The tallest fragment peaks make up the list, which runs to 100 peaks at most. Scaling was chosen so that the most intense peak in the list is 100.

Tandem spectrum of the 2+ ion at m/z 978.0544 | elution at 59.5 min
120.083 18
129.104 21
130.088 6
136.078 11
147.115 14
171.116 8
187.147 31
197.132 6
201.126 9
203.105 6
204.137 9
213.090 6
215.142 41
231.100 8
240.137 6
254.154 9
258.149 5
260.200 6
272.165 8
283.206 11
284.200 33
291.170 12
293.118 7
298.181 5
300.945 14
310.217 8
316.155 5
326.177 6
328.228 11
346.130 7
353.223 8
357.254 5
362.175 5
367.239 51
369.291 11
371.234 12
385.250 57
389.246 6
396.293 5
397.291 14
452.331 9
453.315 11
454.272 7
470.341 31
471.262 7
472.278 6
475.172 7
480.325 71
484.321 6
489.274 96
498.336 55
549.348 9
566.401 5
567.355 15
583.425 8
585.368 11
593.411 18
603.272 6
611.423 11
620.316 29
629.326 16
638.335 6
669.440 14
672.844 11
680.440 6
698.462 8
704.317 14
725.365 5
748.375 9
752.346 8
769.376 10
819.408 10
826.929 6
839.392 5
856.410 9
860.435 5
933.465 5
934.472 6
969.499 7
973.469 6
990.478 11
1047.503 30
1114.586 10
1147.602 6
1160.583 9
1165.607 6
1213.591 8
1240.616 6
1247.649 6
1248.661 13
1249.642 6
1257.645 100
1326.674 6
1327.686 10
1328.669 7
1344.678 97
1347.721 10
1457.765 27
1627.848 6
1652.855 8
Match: TILGLISPLGGNAQMPTSGK
Est. probability: 0.99
Other contenders: none found
Modified residues: none
Elemental formula: C85H147N23O27S
Mass error: +19.7 ppm
Observed mass: 1954.094 Da
Residues the ladder does not order: T1-I2, P16-T17
Fragment ions:
- y13, 1257.645
- y14, 1344.678
- y5, 489.274
- b5-H2O, 480.325
- b4, 385.250
- b5, 498.336
- b4-H2O, 367.239
- b2, 215.142
- internal-ILG, 284.200
- a2, 187.147
- a5, 470.341
- y11, 1047.503
- y6, 620.316
- y15, 1457.765
- y1-H2O, 129.104
- b6-H2O, 593.411
- y13^2, 629.326
- y1, 147.115
- internal-GLIS, 371.234
- y3, 291.170
- b6, 611.423
- b3, 328.228
- y14^2, 672.844
- y10, 990.478
- y8, 819.408
- y7, 748.375
- y2, 204.137
- y12, 1160.583
- internal-IS, 201.126
- b3-H2O, 310.217
- internal-LG, 171.116
- a6, 583.425
- b7, 698.462
- y5-H2O, 471.262
- b7-H2O, 680.440
- y13-NH3, 1240.616
- y14-H2O, 1326.674
- y9 13C, 934.472
- b2-H2O, 197.132
- y1-NH3, 130.088
- internal-ISP, 298.181
- a4, 357.254
- y9, 933.465
Probably co-isolated: TEDEKTPYTITPDILGALHEDEAMLK/3 at m/z 977.50, with b2 231.100, y2 260.200, b3 346.130, b4 475.172, b5 603.272, b6 704.317

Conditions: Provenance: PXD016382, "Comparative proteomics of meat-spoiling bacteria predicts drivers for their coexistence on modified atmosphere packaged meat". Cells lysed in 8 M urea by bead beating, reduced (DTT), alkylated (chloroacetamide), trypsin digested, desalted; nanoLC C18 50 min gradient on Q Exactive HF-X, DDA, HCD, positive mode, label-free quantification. Conditions of this sample: material: bacterial cells; medium: meat simulation medium; time: exponential growth phase. Proteolysis: trypsin. Fragmentation by HCD; spectra measured on Q Exactive HF-X.